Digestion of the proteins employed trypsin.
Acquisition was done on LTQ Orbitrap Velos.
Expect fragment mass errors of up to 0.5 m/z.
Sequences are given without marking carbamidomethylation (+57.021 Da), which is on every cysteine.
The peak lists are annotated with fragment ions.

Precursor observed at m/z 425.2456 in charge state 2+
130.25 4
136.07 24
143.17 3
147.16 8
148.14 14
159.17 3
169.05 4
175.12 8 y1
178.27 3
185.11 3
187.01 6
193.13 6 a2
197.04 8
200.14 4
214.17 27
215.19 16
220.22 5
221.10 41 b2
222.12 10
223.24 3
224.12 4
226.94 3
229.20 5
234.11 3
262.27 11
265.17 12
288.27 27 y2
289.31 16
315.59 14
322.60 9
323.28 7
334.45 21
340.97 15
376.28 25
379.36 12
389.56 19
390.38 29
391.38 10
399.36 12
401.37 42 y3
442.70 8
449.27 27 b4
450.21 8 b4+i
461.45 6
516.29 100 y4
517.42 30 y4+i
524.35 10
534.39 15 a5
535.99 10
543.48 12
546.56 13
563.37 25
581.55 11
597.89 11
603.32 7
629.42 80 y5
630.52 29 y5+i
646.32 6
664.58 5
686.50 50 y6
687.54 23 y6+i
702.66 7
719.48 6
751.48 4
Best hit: YGLDLLR 0.99
Mods: none
Formula: C39H64N10O11
Monoisotopic mass: 848.4756 Da
Precursor error: +1.2 ppm
Matched intensity: 49%
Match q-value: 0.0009